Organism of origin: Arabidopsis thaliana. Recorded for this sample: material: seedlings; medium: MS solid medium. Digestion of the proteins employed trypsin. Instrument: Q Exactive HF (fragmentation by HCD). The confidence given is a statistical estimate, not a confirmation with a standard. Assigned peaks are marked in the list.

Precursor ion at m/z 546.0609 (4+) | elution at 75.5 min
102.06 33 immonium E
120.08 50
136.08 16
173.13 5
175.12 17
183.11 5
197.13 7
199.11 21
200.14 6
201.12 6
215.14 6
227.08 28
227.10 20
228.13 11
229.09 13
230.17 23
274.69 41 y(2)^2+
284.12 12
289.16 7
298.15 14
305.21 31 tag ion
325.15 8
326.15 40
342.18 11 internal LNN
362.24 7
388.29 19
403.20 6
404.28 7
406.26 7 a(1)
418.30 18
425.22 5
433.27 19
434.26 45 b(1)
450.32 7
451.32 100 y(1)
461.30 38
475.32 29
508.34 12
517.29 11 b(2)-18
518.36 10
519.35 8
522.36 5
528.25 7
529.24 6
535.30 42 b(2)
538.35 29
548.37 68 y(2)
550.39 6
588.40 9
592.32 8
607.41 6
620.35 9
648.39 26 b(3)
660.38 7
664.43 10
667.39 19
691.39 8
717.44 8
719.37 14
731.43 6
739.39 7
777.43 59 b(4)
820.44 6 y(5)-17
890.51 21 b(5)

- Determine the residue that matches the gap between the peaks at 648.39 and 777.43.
  It works out to 129.04, which fits glutamate (E) (residue mass 129.04).

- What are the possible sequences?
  {"[+304.2071]-ETIEILNNLSSDPK[+304.2071]": "near certain"}

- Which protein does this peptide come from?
  Alpha,alpha-trehalose-phosphate synthase [UDP-forming] 5 (TPS5, O23617), residues 615 to 628.

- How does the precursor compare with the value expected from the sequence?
  theoretical_mz=546.0619; error=-1.9 ppm.

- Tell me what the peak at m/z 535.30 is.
  That's b(2) at m/z 535.30, in other words the first 2 residues (ET), charge 1+.